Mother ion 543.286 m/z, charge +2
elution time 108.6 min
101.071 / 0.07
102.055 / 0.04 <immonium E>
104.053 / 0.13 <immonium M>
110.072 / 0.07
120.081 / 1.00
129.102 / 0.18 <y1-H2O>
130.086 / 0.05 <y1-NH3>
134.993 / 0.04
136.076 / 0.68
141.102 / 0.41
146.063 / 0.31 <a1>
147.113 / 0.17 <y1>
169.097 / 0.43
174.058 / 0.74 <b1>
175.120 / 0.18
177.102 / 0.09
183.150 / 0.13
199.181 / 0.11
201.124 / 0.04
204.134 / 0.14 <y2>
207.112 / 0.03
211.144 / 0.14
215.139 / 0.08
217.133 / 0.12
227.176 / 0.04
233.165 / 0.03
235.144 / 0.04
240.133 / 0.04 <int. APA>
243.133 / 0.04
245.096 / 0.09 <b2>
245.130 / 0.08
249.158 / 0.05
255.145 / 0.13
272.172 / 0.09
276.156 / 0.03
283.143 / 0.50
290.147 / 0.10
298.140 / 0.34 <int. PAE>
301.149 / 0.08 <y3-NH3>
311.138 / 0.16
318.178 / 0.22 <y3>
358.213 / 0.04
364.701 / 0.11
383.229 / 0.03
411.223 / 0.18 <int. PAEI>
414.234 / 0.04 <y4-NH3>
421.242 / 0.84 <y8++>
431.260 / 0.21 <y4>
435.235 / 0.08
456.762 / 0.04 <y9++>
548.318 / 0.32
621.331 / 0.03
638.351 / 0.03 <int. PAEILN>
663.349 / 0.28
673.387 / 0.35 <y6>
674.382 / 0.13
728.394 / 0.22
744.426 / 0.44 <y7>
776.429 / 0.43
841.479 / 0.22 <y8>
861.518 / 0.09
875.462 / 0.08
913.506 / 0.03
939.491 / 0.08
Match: [Acetyl]-MAPAEILNGK (near certain)
Theoretical neutral mass: 1084.5587 Da; Intensity explained: 42%; Backbone bonds with an ion: 8 of 9; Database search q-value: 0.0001; Source protein: C-1-tetrahydrofolate synthase, cytoplasmic (MTHFD1, P11586); Location: 1-10; Stretches of unproven order: E5-I6

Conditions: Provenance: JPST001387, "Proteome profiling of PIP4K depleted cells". Sample from Homo sapiens. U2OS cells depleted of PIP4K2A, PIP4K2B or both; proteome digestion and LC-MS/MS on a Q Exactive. The sample: strain: U2OS; material: cells. The protease used was trypsin. Instrument = Q Exactive.